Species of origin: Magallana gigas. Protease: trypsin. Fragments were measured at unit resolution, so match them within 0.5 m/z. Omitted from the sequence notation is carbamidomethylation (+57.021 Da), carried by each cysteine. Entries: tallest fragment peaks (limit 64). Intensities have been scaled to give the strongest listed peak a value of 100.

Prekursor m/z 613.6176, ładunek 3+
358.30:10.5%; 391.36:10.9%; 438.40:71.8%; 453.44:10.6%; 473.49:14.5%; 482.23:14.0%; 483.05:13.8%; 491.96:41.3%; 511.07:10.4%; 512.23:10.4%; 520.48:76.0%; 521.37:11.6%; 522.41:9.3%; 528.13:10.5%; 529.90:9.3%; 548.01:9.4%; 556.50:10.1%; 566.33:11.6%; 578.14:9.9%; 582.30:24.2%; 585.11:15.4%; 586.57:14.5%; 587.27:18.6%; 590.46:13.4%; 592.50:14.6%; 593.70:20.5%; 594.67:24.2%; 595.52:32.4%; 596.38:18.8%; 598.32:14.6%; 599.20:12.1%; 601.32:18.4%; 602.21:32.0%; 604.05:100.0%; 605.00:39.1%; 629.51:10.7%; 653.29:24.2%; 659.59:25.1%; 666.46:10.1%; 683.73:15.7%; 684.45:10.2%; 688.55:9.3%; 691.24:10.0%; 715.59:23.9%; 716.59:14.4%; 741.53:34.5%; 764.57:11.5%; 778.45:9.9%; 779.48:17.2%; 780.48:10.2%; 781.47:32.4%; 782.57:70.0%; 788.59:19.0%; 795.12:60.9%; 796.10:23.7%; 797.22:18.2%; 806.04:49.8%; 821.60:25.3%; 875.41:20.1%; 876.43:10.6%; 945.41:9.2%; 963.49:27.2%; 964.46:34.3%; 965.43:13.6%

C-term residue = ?
The residue is arginine (R).

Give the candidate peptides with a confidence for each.
DLEDENKTLQAEYDR
Certainty: 99%
Alternative assignments: none

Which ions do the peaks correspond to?
358.30 [b3] | 473.49 [b8^2] | 529.90 [b9^2] | 582.30 [y4] | 593.70 [b10^2] | 602.21 [b5] | 629.51 [b11^2] | 653.29 [y5] | 741.53 [y12^2] | 781.47 [y6] | 806.04 [y13^2] | 945.41 [b8]

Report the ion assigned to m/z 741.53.
The ion observed at m/z 741.53 is y12^2. It represents the last 12 residues (DENKTLQAEYDR), charge 2+.